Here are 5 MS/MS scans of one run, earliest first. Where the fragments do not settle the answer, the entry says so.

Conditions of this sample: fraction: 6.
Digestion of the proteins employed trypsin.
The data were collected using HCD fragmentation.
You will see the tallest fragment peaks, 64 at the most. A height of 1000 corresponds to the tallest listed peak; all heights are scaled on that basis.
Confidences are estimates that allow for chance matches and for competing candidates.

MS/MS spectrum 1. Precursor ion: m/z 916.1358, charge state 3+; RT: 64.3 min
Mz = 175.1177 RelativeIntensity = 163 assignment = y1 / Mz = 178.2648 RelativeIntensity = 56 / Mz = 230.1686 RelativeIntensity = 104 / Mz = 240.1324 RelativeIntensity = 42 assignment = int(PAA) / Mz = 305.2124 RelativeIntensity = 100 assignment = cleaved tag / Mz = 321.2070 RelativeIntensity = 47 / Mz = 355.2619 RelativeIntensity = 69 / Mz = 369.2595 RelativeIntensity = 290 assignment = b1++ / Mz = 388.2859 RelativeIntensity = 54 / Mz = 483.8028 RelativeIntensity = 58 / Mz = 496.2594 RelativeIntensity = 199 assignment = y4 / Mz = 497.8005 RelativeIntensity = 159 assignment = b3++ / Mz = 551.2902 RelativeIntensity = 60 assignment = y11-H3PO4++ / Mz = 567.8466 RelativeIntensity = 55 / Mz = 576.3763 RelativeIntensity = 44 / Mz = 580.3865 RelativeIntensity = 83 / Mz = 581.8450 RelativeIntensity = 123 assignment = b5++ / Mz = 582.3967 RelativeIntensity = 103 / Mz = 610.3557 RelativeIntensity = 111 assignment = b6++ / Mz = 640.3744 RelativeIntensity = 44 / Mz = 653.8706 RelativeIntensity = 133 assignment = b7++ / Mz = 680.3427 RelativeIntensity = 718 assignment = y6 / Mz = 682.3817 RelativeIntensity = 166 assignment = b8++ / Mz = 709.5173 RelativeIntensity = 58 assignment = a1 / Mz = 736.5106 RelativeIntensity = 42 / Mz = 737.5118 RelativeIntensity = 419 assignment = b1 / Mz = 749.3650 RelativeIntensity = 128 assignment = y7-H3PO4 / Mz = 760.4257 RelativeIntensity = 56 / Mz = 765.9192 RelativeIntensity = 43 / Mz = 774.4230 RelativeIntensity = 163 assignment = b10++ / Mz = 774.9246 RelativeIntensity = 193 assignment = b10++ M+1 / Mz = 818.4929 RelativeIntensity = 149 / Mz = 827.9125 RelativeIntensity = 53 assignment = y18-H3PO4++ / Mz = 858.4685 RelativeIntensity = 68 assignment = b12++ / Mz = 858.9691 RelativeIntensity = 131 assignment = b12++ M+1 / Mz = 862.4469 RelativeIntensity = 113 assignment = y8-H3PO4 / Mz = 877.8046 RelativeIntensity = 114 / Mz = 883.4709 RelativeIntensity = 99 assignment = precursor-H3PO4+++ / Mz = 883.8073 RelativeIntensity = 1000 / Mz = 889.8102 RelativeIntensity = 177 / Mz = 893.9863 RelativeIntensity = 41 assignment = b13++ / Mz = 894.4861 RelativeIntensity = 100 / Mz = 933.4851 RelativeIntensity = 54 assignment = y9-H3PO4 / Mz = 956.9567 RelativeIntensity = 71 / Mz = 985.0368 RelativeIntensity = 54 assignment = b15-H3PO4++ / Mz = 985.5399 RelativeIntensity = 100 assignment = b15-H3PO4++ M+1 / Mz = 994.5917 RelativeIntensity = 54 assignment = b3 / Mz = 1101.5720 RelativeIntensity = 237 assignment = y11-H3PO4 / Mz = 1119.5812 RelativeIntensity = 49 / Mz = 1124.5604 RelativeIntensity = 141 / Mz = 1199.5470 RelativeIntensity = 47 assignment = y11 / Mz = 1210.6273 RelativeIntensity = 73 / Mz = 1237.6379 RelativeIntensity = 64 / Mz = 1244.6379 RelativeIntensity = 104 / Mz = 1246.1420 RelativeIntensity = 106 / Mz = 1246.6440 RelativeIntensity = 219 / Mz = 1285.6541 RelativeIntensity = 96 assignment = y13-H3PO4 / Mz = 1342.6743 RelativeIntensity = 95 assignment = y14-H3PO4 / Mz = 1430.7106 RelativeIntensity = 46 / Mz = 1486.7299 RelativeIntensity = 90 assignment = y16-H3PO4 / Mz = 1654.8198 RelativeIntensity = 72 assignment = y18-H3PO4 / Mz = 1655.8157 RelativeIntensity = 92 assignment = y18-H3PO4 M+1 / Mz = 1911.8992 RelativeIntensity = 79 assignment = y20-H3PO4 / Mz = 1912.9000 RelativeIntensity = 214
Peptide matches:
* [+304.2071]-K[+304.2071]PC[+57.0215]PAGSGPSPAALS[+79.9663]PSPSHR [confident, 99%]
Monoisotopic mass: 2745.3919 Da
Bonds covered: 12 of 20
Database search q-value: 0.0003
Order not shown by the fragments: P2-C3, P4-A5, P9-S10, P11-A12, L14-S15, P16-S17, P18-H20

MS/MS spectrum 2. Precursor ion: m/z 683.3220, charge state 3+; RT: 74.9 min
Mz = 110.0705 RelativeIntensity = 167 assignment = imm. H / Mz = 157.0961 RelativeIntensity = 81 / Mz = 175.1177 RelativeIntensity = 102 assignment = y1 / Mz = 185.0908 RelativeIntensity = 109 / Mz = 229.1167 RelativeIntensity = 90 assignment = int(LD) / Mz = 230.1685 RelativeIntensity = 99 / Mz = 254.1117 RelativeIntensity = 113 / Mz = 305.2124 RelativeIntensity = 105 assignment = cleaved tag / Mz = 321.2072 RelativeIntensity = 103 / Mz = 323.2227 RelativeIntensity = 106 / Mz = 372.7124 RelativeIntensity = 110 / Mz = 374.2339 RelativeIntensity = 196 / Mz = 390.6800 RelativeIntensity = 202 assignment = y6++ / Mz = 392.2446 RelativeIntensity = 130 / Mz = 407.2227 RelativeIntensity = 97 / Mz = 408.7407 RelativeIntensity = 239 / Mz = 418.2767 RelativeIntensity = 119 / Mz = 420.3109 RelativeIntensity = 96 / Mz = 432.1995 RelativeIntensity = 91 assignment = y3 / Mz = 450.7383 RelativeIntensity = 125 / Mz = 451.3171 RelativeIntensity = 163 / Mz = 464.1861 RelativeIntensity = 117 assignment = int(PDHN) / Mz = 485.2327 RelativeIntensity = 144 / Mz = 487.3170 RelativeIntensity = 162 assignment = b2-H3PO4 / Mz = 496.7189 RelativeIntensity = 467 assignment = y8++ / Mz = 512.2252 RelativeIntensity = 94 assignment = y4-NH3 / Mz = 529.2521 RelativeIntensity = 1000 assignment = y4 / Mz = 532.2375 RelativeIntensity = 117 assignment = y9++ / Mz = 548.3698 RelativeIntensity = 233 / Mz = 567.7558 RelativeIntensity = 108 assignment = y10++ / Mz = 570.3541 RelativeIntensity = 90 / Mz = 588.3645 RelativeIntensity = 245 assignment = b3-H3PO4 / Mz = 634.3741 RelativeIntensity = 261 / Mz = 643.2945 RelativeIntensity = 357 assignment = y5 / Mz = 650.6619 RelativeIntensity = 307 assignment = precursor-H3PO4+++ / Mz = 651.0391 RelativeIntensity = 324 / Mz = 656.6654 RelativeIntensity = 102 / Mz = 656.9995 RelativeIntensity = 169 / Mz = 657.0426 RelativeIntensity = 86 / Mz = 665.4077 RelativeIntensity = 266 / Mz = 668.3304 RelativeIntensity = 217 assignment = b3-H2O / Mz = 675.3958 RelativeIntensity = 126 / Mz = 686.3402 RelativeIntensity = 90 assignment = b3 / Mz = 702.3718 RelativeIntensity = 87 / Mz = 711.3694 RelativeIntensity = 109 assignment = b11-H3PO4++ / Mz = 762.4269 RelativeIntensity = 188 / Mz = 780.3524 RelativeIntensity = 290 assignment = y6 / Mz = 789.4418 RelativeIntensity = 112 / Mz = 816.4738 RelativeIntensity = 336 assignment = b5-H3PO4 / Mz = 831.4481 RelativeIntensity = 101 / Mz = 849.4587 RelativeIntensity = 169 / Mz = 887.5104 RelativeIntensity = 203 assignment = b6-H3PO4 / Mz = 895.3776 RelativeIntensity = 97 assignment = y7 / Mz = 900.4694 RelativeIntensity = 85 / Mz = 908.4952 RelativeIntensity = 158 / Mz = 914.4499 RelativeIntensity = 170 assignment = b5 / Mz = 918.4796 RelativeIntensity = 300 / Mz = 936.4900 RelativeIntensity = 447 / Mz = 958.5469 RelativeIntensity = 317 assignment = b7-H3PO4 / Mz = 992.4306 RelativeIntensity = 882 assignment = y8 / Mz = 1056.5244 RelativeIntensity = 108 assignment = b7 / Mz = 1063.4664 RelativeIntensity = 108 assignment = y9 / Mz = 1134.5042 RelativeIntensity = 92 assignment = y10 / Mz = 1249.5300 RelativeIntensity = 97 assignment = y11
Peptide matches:
* [+304.2071]-S[+79.9663]LTLDAAPDHNPPC[+57.0215]R [fairly confident, 85%]
* [+304.2071]-SLT[+79.9663]LDAAPDHNPPC[+57.0215]R [doubtful, 10%]
The fragments leave the site open.
Monoisotopic mass: 2046.9519 Da
Bonds covered: 11 of 14
Order not shown by the fragments: S1-T3, P13-C14

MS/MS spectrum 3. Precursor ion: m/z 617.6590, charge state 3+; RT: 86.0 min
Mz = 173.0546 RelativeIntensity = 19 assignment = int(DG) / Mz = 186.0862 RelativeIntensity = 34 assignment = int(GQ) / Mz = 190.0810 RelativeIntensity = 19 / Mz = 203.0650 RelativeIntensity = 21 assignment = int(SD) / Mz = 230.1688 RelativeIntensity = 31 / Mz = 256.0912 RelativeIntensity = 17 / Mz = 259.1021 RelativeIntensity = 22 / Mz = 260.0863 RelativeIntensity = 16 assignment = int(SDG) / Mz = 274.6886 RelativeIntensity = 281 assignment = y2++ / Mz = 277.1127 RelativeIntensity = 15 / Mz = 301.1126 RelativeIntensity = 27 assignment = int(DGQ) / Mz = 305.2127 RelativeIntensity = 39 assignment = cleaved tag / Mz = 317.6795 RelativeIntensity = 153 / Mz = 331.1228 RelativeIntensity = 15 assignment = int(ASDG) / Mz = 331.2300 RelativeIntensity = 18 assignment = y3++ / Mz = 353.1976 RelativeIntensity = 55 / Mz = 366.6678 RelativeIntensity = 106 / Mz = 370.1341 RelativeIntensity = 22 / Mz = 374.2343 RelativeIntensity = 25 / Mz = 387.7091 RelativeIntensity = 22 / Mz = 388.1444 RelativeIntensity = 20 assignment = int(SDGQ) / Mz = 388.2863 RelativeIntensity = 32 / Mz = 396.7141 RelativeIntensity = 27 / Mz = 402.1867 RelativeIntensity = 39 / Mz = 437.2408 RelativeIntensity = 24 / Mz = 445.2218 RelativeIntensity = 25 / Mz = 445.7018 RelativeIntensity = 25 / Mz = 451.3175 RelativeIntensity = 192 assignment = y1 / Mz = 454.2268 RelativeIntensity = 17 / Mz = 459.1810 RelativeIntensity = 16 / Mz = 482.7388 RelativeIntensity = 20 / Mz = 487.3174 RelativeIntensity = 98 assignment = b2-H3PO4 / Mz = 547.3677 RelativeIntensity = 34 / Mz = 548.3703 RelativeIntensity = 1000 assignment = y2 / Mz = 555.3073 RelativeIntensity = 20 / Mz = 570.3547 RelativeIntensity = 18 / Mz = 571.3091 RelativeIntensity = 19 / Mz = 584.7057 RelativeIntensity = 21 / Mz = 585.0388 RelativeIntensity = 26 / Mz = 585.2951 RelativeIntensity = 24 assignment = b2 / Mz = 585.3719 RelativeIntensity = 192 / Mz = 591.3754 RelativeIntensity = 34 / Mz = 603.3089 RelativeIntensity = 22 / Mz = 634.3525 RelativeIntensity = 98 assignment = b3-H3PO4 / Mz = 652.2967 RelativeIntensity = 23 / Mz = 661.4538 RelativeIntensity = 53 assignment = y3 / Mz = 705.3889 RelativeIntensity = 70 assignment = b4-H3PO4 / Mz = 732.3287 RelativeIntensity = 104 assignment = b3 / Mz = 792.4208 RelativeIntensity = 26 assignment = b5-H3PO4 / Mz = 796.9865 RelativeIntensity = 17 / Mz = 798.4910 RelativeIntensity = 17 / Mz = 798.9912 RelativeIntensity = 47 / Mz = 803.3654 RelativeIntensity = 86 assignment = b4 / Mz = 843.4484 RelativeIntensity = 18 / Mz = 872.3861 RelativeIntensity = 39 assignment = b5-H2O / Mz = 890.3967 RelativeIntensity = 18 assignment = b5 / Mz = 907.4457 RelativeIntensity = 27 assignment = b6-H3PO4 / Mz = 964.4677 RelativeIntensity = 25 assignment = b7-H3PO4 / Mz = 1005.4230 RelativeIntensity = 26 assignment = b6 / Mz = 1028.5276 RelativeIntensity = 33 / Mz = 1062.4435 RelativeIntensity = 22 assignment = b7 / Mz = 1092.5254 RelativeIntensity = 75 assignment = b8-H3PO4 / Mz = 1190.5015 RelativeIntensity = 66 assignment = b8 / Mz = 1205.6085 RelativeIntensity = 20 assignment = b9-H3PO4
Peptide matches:
* [+304.2071]-S[+79.9663]LM[+15.9949]ASDGQLPK[+304.2071] [fairly confident, 90%]
Monoisotopic mass: 1849.9506 Da
Bonds covered: 9 of 10
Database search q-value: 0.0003
Order not shown by the fragments: S1-L2

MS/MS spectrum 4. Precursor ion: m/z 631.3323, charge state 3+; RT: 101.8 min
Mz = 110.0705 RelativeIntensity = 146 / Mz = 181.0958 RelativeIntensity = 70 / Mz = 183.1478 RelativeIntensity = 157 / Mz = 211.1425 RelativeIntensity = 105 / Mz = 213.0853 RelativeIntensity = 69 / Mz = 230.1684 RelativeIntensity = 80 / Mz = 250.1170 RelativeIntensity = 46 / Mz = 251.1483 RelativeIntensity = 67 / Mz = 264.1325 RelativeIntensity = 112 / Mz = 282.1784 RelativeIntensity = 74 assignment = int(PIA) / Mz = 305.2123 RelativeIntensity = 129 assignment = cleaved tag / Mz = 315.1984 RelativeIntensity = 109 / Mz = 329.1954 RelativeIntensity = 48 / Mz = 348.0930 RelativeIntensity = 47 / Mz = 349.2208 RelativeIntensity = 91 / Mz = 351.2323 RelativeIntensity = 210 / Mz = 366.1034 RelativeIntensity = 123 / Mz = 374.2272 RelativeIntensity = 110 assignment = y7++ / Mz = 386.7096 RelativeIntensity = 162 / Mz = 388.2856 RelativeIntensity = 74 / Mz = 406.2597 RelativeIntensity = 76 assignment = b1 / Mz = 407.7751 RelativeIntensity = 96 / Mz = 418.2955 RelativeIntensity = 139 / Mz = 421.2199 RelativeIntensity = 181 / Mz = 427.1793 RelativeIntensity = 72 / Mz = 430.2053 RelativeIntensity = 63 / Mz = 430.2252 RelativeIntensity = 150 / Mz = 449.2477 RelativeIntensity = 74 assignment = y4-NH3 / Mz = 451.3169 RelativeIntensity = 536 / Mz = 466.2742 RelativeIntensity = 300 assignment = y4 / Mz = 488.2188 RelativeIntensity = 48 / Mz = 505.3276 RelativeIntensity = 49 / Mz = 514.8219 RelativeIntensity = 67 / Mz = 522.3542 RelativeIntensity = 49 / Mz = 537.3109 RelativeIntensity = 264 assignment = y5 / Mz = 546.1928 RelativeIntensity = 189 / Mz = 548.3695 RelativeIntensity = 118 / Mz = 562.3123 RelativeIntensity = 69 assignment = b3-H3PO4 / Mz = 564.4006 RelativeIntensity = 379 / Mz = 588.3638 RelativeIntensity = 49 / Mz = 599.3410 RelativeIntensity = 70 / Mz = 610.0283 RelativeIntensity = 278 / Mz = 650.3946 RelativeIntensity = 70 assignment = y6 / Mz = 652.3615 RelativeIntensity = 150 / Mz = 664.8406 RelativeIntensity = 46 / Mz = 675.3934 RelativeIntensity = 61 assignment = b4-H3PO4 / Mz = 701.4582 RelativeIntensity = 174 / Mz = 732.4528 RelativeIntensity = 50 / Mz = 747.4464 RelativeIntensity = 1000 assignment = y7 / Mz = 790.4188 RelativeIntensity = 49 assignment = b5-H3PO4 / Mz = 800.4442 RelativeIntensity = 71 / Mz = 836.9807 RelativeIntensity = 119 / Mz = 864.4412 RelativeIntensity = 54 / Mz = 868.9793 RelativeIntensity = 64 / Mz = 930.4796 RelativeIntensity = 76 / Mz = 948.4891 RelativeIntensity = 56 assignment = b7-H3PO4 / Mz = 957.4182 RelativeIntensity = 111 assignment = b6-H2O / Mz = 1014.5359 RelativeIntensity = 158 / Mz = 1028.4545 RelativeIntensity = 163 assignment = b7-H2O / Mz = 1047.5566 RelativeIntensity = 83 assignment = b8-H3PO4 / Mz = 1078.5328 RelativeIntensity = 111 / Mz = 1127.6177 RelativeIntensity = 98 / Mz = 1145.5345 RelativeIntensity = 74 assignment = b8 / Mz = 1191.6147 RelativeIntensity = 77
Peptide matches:
* [+304.2071]-TS[+79.9663]SLDSAVPIAPPPR [tentative, 55%]
* [+304.2071]-TSS[+79.9663]LDSAVPIAPPPR [tentative, 40%]
The fragments leave the site open.

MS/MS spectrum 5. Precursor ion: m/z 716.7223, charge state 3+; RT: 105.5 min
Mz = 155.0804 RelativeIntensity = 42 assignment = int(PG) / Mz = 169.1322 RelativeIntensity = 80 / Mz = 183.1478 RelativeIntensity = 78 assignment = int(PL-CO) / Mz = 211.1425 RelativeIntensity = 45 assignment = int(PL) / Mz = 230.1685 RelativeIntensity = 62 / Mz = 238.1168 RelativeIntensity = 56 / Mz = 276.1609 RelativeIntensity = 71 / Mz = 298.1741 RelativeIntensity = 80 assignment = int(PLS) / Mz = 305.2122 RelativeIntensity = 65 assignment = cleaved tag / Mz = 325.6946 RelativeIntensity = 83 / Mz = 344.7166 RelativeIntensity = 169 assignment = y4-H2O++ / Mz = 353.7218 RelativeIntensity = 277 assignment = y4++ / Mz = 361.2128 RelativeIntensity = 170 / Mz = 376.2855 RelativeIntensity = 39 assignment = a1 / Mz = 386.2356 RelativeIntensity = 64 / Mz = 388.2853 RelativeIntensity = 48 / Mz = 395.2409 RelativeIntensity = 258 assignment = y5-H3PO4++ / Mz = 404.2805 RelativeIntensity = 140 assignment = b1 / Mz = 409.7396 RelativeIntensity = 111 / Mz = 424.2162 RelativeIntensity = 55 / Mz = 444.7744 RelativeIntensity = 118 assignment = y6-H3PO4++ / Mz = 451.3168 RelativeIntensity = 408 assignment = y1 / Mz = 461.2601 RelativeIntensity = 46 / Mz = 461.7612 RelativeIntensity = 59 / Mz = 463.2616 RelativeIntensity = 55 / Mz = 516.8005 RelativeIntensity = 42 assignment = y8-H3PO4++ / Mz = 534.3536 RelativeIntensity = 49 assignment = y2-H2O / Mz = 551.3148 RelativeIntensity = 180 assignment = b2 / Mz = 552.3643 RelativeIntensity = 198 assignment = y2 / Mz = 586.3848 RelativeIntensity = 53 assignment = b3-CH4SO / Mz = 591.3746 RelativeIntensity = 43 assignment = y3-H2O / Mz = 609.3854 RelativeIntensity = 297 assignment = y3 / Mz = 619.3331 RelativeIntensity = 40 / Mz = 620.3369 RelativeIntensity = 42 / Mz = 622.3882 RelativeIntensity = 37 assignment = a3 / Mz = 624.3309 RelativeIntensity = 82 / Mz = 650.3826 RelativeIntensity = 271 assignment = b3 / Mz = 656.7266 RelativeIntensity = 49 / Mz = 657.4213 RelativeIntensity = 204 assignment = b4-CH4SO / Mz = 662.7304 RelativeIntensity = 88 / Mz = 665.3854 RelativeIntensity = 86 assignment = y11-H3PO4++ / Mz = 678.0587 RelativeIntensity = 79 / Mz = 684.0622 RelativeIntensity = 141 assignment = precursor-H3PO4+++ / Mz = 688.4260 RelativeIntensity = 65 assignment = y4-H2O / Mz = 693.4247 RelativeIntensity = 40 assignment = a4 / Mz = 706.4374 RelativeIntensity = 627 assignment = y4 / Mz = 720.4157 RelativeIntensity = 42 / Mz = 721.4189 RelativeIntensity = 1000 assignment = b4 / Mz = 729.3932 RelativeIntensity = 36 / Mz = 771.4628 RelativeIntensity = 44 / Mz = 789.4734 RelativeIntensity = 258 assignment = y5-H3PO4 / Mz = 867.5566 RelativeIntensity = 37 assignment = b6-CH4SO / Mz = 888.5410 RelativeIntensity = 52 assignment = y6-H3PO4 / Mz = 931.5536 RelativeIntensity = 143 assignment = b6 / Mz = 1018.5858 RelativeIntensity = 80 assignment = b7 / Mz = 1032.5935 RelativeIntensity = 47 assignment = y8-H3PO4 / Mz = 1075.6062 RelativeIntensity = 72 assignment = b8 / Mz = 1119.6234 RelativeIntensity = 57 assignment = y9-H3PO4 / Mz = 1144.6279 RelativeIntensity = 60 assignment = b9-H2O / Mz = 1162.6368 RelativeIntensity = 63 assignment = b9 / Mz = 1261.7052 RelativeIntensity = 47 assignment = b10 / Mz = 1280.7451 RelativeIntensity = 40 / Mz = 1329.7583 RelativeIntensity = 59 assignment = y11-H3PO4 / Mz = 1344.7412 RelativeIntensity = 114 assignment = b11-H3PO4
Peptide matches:
* [+304.2071]-VM[+15.9949]VAPLSGSVT[+79.9663]PGTK[+304.2071] [confident, 99%]
Monoisotopic mass: 2147.1558 Da
Bonds covered: 13 of 14
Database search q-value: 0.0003
Order not shown by the fragments: P5-L6